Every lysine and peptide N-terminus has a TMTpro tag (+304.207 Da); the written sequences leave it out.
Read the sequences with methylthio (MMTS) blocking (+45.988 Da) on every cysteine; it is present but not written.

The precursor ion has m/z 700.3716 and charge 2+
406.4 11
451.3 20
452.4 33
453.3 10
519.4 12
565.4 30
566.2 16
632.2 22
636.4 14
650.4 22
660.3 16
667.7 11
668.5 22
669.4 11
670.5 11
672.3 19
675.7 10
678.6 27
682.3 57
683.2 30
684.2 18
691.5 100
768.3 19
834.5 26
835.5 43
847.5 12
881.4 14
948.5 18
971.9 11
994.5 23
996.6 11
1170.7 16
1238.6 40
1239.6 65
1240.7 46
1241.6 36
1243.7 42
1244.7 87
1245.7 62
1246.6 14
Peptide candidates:
#1 TLISQCQTR | 0.99
Molecular formula: C51[13C]7H103N15[15N]2O18S2
Error: +0.2 ppm
Intensity explained: 20%
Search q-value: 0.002
From protein: Dedicator of cytokinesis protein 4 (DOCK4, Q8N1I0)
Organism: Homo sapiens
Measured neutral mass: 1398.729 Da
Residues the ladder does not order: S4-Q5, Q7-R9
Identified fragments:
691.5: precursor-H2O 2+
994.5: y8
632.2: b3
768.3: y6
881.4: y7
847.5: b5
519.4: b2
406.4: b1
996.6: b6

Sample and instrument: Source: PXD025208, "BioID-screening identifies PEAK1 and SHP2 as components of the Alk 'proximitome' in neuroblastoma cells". The origin of the sample is Homo sapiens. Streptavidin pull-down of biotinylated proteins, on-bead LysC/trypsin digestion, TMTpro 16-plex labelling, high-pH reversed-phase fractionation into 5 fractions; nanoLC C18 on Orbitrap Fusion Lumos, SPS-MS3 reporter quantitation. Experimental condition: strain: neuroblastoma cell line expressing inducible ALK-BirA*; material: cells; extract: streptavidin pull-down of biotinylated proteins. The peptides result from digestion with trypsin. MS2 spectra: CID, acquired on Orbitrap Fusion Lumos. The fragment scans are low resolution (about ±0.5 m/z).